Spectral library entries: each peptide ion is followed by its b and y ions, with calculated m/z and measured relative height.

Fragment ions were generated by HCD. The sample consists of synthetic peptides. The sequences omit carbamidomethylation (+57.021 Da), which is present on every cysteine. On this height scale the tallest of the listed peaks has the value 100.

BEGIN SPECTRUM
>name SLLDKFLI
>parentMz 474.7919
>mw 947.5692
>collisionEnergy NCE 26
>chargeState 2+
# m/z,rel_int,Annotation
132.1019,27,y1
201.1234,50,b2
245.1860,5,y2
314.2074,6,b3
374.7338,6,y6^2
520.3494,7,y4
635.3763,34,y5
704.3978,18,b6
748.4603,100,y6
817.4818,27,b7
END SPECTRUM

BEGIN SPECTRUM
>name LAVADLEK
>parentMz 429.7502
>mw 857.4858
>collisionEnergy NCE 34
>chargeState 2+
# m/z,rel_int,Annotation
147.1128,21,y1
185.1284,74,b2
276.1554,37,y2
284.1969,4,b3
337.6896,2,y6^2
389.2395,43,y3
470.2609,7,b5
504.2664,34,y4
575.3035,80,y5
674.3719,100,y6
745.4091,73,y7
END SPECTRUM

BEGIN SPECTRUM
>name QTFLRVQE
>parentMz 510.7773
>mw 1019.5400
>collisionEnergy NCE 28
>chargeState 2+
# m/z,rel_int,Annotation
148.0604,22,y1
230.1135,15,b2
276.1190,10,y2
373.2214,3,b6^2
375.1874,5,y3
377.1819,3,b3
396.2242,7,y6^2
437.2507,15,b7^2
531.2885,57,y4
644.3726,52,y5
646.3671,5,b5
745.4355,16,b6
791.4410,100,y6
873.4941,4,b7
892.4887,22,y7
END SPECTRUM